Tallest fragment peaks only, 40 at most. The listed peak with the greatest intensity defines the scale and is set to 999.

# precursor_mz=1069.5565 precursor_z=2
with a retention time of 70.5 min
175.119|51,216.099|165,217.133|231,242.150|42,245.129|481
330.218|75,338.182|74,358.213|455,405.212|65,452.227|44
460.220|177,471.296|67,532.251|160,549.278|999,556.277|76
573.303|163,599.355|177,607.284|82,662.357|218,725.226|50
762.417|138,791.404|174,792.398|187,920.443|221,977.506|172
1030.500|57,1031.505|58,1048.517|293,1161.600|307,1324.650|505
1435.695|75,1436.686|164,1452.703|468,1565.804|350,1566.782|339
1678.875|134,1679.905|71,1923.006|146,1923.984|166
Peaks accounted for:
175.119  y1+
216.099  b2+
217.133  int. PF-CO
242.150  int. LQ
245.129  int. PF
338.182  y2+
358.213  int. PFL
405.212  int. LQY
452.227  y3+
460.220  b4+
471.296  int. PFLL
532.251  y4-NH3+
549.278  y4+
573.303  b5+
599.355  int. PFLLQ
662.357  y5+
762.417  int. PFLLQY
791.404  y6+
920.443  y7+
977.506  b8+
1030.500  y8-H2O+
1031.505  y8-H2O+ isotope
1048.517  y8+
1161.600  y9+
1324.650  y10+
1435.695  y11-NH3+
1452.703  y11+
1565.804  y12+
1678.875  y13+
1923.006  y15+
Suggested sequence: [Carbamidomethyl]-ASPFLLQYIQEEIPNYR
Estimated probability: 0.65

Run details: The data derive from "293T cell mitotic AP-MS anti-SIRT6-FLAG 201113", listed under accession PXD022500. The sample is from Homo sapiens. Sample details: strain: HEK293T; material: cells; treatment: paclitaxel (mitotic arrest); time: mitosis; medium: DMEM with 10% fetal bovine serum; extract: anti-FLAG immunoprecipitation, in-gel digest. Digestion protease: trypsin. Mass spectrometer: Q Exactive HF. Fragmentation method: HCD.